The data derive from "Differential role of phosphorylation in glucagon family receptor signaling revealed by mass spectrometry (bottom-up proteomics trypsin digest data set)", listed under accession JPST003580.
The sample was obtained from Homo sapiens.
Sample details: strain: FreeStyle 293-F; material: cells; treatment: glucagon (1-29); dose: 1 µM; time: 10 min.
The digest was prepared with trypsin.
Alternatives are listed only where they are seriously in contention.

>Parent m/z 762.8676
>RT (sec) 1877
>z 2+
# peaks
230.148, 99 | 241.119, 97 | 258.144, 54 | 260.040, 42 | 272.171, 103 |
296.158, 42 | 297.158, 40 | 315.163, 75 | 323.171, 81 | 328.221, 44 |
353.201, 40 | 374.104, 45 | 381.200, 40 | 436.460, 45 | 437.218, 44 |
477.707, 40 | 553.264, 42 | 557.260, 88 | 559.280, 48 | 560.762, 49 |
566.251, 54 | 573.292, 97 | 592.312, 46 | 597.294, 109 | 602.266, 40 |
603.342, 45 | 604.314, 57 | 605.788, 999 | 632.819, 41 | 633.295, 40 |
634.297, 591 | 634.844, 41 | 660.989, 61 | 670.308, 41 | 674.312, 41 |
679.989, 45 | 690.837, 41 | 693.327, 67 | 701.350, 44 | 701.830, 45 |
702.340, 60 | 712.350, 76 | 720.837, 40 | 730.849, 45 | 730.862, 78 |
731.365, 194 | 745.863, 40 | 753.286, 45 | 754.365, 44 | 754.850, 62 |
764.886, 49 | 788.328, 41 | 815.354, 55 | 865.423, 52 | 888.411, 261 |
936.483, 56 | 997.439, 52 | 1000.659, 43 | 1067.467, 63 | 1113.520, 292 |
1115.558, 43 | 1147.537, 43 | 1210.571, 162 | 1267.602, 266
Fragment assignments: y_2 +PR (272.171) | y_5 +DSV (573.292) | y_6 +E (702.340) | y_8 +GE (888.411) | y_10 +PQ (1113.520) | y_10++ (557.260) | y_11 +P (1210.571) | y_11++ (605.788) | y_12 +G (1267.602) | y_12++ (634.297) | y_13++ +L (690.837) | b_2 +[Carbamidomethyl]-SL (258.144) | b_3 +G (315.163) | b_10 (1067.467) | b_3-H2O (297.158) | a_2 (230.148) | parent-NH3++ (754.365) | int(PPQ) (323.171)
Sequence: [Carbamidomethyl]-SLGPPQGEEDSVPR (70%) / other (30%)
Precursor neutral mass: 1523.721 Da